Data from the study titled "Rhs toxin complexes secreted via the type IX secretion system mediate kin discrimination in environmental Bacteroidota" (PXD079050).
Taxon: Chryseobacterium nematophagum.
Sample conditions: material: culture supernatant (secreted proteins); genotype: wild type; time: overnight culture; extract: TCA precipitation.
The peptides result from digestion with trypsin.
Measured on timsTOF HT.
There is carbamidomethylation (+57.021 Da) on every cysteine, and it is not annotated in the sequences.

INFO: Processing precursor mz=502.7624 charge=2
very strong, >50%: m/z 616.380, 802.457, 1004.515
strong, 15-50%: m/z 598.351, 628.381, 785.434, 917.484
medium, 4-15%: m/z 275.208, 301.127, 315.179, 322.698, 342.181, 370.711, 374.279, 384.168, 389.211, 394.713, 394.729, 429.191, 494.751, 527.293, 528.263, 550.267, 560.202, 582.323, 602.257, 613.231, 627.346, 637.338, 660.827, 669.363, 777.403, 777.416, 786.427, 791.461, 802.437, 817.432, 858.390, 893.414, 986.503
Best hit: SDWNGAVKK
Conf.: secure, 99%
Modified residues: none; Error: +1.5 ppm; Cleavages seen: 5 of 8; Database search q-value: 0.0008; Protein: TlpA family protein disulfide reductase (D1632_10460, A0A3M7LE22); Precursor neutral mass: 1003.510 Da; Order taken from the database: N4-A6
Peaks accounted for: y6 = 616.380, y7 = 802.457, p = 1004.515, y8 = 917.484, y7-NH3 = 785.434, y2 = 275.208, b6-H2O = 613.231, internal WNGA = 429.191, y3 = 374.279